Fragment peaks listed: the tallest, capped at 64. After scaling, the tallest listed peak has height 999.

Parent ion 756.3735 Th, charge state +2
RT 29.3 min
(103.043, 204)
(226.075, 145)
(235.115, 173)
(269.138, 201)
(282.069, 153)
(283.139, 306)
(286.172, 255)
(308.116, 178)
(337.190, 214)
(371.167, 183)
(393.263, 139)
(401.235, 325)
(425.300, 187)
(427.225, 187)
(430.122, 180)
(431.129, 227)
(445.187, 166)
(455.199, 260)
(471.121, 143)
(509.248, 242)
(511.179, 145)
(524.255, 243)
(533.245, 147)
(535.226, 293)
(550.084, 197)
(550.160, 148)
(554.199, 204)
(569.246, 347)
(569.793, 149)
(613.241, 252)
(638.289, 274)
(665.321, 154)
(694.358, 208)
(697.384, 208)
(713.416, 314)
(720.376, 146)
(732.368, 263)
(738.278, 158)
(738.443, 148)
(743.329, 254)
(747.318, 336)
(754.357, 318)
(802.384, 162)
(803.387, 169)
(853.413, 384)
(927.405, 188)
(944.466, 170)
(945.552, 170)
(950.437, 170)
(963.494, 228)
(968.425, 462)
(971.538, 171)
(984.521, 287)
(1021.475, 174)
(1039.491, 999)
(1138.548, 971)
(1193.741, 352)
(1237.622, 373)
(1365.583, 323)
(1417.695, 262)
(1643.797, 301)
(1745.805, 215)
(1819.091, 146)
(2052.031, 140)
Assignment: DDLTTHAVDAVVNAA
Chance of being right: 0.99
Modifications: none
Molecular formula: C63H102N18O25
Calculated mass: 1510.7264 Da
Error: +4.0 ppm
Matched intensity: 29%
Bond coverage: 7 of 14
From protein: Protein mono-ADP-ribosyltransferase PARP9 (PARP9, Q8IXQ6)
Protein's organism: Homo sapiens
Measured neutral mass: 1510.732 Da
Residues the ladder does not order: D1-T4, T5-A7, N13-A15
Annotated peaks: 427.225 = b8 2+, 445.187 = b4, 569.793 = b11 2+, 665.321 = b6-H2O, 754.357 = b7, 853.413 = b8, 950.437 = b9-H2O, 968.425 = b9, 1021.475 = b10-H2O, 1039.491 = b10, 1138.548 = b11, 1237.622 = b12

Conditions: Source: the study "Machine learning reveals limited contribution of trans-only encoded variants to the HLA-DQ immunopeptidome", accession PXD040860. Organism: Homo sapiens. Recorded for this sample: run type: fraction series; strain: IHW09075; material: HLA-homozygous B lymphoblastoid cells; medium: RPMI with 15% fetal bovine serum and sodium pyruvate; extract: HLA-DQ-bound peptides (SPVL3 antibody affinity eluate); fraction: RP-HPLC fraction 21. These peptides were analyzed without prior protease digestion. The data come from TripleTOF 5600.